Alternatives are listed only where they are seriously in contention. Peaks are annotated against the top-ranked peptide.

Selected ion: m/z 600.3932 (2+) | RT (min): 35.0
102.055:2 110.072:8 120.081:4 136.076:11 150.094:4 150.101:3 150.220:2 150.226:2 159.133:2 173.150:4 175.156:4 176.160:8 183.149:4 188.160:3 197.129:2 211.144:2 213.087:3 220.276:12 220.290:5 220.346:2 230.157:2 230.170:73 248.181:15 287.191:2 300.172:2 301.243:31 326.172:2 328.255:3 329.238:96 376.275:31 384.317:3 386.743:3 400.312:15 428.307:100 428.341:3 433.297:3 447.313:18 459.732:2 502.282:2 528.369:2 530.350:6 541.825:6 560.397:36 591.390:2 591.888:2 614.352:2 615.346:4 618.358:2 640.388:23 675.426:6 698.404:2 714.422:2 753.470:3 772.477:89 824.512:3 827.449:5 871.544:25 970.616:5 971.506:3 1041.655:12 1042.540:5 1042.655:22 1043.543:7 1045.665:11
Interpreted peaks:
VP internal: 197.129
PD internal: 213.087
whole tag: 230.170
a1: 301.243
PDI internal: 326.172
b1: 329.238
y1: 376.275
y5++: 386.743
a2: 400.312
b2: 428.307
y2: 447.313
y3: 560.397
p-H2O++: 591.390
p-H2O++ isotope: 591.888
b4: 640.388
y4: 675.426
b5: 753.470
y5: 772.477
b6: 824.512
y6: 871.544
Top candidate: [+229.1629]-VVPDIAK[+229.1629]
Posterior probability: 99%
PTMs: a TMT 6/10/11-plex tag on the N-terminus and a TMT 6/10/11-plex tag on K7 | Theoretical neutral mass: 1198.7691 Da | Precursor mass error: +2.3 ppm | Intensity explained: 72% | Backbone bonds with an ion: 6 of 6 | Source protein: GAF domain-containing protein (DQK91_03645, A0A6P1ZNC3) | Residues: 94-100 | Observed mass: 1198.772 Da | Peptide ends: one end was not made by the enzyme

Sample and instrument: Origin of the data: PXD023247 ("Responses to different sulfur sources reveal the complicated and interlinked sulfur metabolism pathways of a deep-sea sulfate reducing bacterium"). The sample under study is from Oceanidesulfovibrio marinus. Conditions of this sample: run type: fraction series; strain: CS1; material: cells. Proteins were cut into peptides with trypsin. Spectra from Q Exactive Plus, fragmentation method HCD.